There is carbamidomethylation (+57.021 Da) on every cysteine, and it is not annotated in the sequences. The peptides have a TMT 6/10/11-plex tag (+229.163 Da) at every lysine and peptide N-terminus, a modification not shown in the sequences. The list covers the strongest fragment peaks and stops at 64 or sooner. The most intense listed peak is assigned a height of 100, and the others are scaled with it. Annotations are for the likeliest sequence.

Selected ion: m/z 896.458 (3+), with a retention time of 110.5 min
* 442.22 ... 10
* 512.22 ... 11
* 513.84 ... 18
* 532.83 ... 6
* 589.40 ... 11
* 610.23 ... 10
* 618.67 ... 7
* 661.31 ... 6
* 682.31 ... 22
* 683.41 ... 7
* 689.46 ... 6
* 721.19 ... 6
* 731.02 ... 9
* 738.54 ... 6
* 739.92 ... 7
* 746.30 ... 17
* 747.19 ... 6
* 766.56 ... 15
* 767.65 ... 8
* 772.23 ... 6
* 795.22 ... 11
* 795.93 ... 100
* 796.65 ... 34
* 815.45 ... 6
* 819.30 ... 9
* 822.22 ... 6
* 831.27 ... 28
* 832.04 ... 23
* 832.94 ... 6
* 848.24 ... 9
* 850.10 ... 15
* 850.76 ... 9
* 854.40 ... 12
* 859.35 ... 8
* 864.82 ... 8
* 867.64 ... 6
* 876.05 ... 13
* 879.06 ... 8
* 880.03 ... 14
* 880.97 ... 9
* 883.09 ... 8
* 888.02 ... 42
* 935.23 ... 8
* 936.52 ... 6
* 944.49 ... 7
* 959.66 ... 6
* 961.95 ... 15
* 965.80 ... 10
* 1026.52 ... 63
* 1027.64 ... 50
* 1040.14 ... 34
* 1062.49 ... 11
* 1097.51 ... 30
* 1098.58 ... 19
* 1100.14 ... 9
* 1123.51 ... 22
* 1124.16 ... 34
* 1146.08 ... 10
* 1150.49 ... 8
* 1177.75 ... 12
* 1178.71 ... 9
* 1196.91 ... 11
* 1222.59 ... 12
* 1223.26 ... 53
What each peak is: 442.22 [y4] | 610.23 [y6 +PA] | 766.56 [y7 +R] | 1026.52 [y9 +PY] | 513.84 [y9^2] | 1097.51 [y10 +A] | 1040.14 [y17^2] | 512.22 [b3 +APN] | 772.23 [b5 +PY] | 1177.75 [b8 +YNQ] | 746.30 [b10^2 +WQ] | 795.93 [b11^2 +V] | 831.27 [b12^2 +A] | 880.03 [b13^2 +P] | 961.95 [b14^2 +Y] | 1123.51 [b17^2 +RPA] | 1222.59 [b19^2 +PT] | 767.65 [y7 13C] | 1027.64 [y9 13C] | 1098.58 [y10 13C] | 1178.71 [b8 13C]
Peptide candidates:
- APNPYYNQWQVAPYRPAPTPQ (prob. 0.99)
PTMs: only the fixed ones | Monoisotopic mass: 2686.3495 Da | Cleavages seen: 12 of 20 | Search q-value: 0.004 | Source protein: Fucosyltransferase (PAPYR_7480, A0ABQ8UEJ2) | Observed mass: 2686.352 Da | Cleavage: one end was not made by the enzyme

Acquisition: Taxonomy: Paratrimastix pyriformis. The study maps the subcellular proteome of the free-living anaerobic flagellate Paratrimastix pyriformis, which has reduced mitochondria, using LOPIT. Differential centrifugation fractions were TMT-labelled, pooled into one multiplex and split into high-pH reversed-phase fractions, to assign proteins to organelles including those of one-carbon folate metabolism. Conditions of this sample: material: cells; tmt channels: differential centrifugation subcellular fractions (LOPIT). The enzyme used for digestion was trypsin. The spectra come from Orbitrap Fusion, and fragmentation was by CID. Fragment masses are of low resolution, good to about 0.5 m/z.